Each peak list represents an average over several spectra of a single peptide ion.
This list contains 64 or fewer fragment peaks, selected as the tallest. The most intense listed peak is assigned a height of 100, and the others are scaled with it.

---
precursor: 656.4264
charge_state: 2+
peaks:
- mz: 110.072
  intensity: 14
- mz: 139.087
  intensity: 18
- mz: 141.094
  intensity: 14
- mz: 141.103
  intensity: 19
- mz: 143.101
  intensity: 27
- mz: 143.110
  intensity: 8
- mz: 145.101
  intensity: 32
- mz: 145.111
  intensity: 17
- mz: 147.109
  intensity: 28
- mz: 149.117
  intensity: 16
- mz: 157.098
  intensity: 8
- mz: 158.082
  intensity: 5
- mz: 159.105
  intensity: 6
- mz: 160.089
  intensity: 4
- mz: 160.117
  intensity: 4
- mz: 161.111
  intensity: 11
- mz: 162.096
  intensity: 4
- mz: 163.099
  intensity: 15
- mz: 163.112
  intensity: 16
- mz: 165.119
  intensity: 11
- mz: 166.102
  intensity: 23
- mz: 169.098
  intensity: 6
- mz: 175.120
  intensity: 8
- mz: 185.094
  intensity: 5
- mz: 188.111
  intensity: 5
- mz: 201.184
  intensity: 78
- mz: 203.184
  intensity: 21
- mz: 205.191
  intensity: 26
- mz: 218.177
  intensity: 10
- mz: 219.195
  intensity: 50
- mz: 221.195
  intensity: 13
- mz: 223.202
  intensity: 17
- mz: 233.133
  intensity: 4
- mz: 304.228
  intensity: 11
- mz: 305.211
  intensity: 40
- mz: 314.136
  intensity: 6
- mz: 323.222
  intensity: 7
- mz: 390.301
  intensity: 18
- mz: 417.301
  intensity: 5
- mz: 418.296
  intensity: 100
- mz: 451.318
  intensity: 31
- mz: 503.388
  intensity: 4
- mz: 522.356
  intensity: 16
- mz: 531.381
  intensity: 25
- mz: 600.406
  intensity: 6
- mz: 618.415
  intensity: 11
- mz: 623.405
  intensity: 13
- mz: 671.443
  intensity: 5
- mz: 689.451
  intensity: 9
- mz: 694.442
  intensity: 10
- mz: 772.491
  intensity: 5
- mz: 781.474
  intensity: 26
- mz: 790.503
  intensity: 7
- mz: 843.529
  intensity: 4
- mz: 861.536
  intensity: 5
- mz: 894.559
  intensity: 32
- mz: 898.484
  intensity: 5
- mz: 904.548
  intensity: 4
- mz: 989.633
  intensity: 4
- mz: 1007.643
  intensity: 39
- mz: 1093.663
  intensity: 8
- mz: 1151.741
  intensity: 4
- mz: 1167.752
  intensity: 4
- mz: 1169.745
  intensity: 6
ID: (itraq8)-IISATAK(itraq8) [almost certain]
PTMs: an iTRAQ 8-plex tag on the N-terminus and an iTRAQ 8-plex tag on K7 | Elemental formula: C45[13C]14H106N14[15N]2O16 | Calculated monoisotopic mass: 1310.8383 Da | Bond coverage: 6 of 6 | Source protein: Beta-ketoacyl-[acyl-carrier-protein] synthase III (fabH, P0A6R0) | Position in protein: 250-256 | Taxon: Escherichia coli | Order not fixed by the main ion series: none
Ions assigned:
mz,ion
305.211,tag ion
390.301,a1
418.296,b1
451.318,y1
503.388,a2
522.356,y2
531.381,b2
600.406,b3-H2O
618.415,b3
623.405,y3
671.443,b4-H2O
689.451,b4
694.442,y4
772.491,b5-H2O
781.474,y5
790.503,b5
843.529,b6-H2O
861.536,b6
894.559,y6

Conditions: The sample was obtained from Escherichia coli. Fragmented using HCD.